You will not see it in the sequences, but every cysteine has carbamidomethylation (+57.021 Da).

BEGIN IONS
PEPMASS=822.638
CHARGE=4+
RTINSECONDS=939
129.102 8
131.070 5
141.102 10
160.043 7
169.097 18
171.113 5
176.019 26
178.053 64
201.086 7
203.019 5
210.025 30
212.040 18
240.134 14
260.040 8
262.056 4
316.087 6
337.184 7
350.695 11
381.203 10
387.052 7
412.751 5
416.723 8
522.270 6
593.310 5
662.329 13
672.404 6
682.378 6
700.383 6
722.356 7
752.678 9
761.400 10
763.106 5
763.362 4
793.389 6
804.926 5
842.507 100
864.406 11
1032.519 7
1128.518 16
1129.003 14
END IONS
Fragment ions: a2 141.102; b2 169.097; b3 240.134; b4 337.184; y6^2 350.695; internal-PPPMV 522.270; internal-PPPMVA 593.310; b7 662.329; y6-18 682.378; y6 700.383; y22^3 752.678; b8 761.400; y16^2 864.406; b11 1032.519; y22^2 1128.518
Putative peptide: PAAPPPMVAEAPSGGTEPGSEGERAEDSGQRPR
Conf.: probable, 90%
Theoretical neutral mass: 3286.5273 Da; Explained intensity: 28%; Backbone bonds with an ion: 8 of 32; Source protein: Y-box-binding protein 2 (Ybx2, Q9Z2C8); Neutral mass: 3286.523 Da; Order not shown by the fragments: P1-A2, P5-M7, A9-A11, P12-E17, P18-D27, S28-R33

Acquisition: The sample was taken from Mus musculus. Experimental condition: strain: C57BL/6; material: testis lysate; treatment: anti-TSSK2 immunoprecipitation; extract: co-immunoprecipitation on Protein G beads. Protease used: trypsin. Fragment spectra were generated by HCD and measured on Q Exactive HF.